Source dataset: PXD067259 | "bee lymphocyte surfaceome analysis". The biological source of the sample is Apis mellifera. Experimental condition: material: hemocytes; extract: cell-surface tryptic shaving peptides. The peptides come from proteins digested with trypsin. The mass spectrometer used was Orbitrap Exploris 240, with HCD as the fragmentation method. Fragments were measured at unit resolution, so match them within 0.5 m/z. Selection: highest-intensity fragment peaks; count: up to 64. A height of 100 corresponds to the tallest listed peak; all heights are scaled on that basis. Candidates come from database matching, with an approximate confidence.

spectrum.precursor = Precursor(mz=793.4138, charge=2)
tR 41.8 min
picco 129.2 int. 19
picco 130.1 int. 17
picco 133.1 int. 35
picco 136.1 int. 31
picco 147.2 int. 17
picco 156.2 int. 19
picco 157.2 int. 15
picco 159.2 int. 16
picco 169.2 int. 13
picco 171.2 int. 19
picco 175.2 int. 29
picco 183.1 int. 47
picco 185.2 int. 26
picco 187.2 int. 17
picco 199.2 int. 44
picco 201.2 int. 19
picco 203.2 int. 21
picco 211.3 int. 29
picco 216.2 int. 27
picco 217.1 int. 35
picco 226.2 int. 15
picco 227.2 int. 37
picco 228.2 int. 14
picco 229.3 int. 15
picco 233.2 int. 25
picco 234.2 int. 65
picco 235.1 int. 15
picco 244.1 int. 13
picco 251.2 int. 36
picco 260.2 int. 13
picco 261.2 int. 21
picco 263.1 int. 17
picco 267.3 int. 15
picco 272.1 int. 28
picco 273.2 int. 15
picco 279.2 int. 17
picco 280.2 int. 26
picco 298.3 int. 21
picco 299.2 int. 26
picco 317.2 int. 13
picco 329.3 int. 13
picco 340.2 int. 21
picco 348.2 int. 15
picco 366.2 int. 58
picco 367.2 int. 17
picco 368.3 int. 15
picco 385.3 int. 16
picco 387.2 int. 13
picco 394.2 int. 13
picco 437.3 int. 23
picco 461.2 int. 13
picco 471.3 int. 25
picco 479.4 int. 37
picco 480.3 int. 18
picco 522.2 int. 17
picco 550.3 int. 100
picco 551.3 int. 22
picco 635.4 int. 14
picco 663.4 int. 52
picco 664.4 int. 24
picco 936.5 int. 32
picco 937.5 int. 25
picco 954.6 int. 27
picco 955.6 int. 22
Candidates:
- IDHLAIFGSPISTTN (confidence 99%)
Modified residues: none
Elemental formula: C71H112N18O23
Mass error: -1.1 ppm
Share of listed intensity explained: 40%
Bond coverage: 8 of 14
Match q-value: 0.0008
Source protein: Thioredoxin-like protein 1 (LOC550734, A0A7M7TFK6)
Organism: Apis mellifera
Annotated peaks:
- b5, 550.3
- y2, 234.2
- b3, 366.2
- b6, 663.4
- b4, 479.4
- y2-NH3, 217.1
- y1, 133.1
- b9-H2O, 936.5
- b2-H2O, 211.3
- y2-H2O, 216.2
- b9, 954.6
- b6 isotope, 664.4
- b5 isotope, 551.3
- a2, 201.2
- b3 isotope, 367.2
- b2, 229.3
- b3-H2O, 348.2
- a6, 635.4
- y3-H2O, 317.2